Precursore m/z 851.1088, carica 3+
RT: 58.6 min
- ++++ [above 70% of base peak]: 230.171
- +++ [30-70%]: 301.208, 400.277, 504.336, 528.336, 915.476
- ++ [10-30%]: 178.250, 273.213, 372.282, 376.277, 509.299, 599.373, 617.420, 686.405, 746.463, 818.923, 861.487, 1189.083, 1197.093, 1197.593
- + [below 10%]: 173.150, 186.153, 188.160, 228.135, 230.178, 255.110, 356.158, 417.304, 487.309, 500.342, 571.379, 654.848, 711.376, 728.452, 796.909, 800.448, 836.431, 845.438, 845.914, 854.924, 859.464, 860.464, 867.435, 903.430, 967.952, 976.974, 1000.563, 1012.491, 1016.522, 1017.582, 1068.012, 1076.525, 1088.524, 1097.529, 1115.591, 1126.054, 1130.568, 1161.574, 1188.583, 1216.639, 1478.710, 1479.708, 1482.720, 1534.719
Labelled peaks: {"376.277": "y1+", "504.336": "y2+", "617.420": "y3+", "746.463": "y4+", "861.487": "y5+", "509.299": "y6++", "711.376": "y10++", "818.923": "y12++", "976.974": "y15++", "1012.491": "y16++", "1076.525": "y17++", "1126.054": "y18++", "301.208": "b1+", "400.277": "b2+", "528.336": "b3+", "599.373": "b4+", "686.405": "b5+", "800.448": "b6+", "915.476": "b7+", "1016.522": "b8+", "1130.568": "b9+", "1534.719": "b13+", "845.914": "b14++", "903.430": "b15++", "967.952": "b16++", "1088.524": "b18++", "487.309": "y2-NH3+", "728.452": "y4-H2O+", "1000.563": "y6-NH3+", "1115.591": "y7-NH3+", "1216.639": "y8-NH3+", "867.435": "y13-H2O++", "1068.012": "y17-NH3++", "273.213": "a1+", "372.282": "a2+", "500.342": "a3+", "571.379": "a4+", "845.438": "precursor-NH3+++", "228.135": "internal VQ", "230.171": "intact tag"}
Top hit: (tmt)-AVQASNDTNSTTDRDEIQK(tmt), 0.99
PTMs: a TMT 6/10/11-plex tag on the N-terminus and a TMT 6/10/11-plex tag on K19 | Elemental formula: C98[13C]8H177N29[15N]2O41 | Calculated monoisotopic mass: 2550.2927 Da | Precursor mass error: +4.6 ppm | Intensity explained: 79% | Source protein: Flagellin (Dhaf_4189, B8FTV4) | Observed mass: 2550.305 Da | Termini: one end was not made by the enzyme

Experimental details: The sample under study is from Desulfitobacterium hafniense DCB-2. The digest was prepared with trypsin. Spectra were acquired by HCD fragmentation; the instrument was Orbitrap Fusion Lumos.